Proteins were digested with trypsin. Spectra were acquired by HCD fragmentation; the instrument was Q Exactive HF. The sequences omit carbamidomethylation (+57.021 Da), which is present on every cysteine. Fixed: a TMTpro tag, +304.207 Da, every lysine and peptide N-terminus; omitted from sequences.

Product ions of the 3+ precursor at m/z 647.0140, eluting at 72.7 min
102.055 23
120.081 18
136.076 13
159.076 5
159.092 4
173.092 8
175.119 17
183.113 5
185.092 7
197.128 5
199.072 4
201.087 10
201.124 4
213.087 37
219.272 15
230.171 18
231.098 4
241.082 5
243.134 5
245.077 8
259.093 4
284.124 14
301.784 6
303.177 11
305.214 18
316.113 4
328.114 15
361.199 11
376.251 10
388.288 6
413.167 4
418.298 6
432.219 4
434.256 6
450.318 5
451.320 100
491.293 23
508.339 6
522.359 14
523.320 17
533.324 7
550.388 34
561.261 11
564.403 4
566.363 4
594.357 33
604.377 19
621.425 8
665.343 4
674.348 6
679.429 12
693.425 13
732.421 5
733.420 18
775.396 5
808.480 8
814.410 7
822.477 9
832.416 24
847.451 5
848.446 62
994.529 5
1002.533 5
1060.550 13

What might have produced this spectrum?
WLEDPDAEEVK
Probability: 0.99
Close rivals: none in contention

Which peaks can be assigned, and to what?
| m/z | ion |
|---|---|
| 451.320 | y1 |
| 848.446 | b4 |
| 550.388 | y2 |
| 102.055 | Imm-E |
| 491.293 | b1 |
| 604.377 | b2 |
| 733.420 | b3 |
| 305.214 | whole tag |
| 328.114 | int DPD |
| 284.124 | int PDA |
| 679.429 | y3 |
| 808.480 | y4 |
| 994.529 | y6 |
| 413.167 | int PDAE |
| 159.092 | Imm-W |
| 316.113 | int DAE |

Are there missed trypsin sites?
No missed sites.

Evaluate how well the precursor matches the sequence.
Using the theoretical m/z of 647.0150, one obtains an error of -1.5 ppm.

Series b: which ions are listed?
b1, b2, b3 and b4.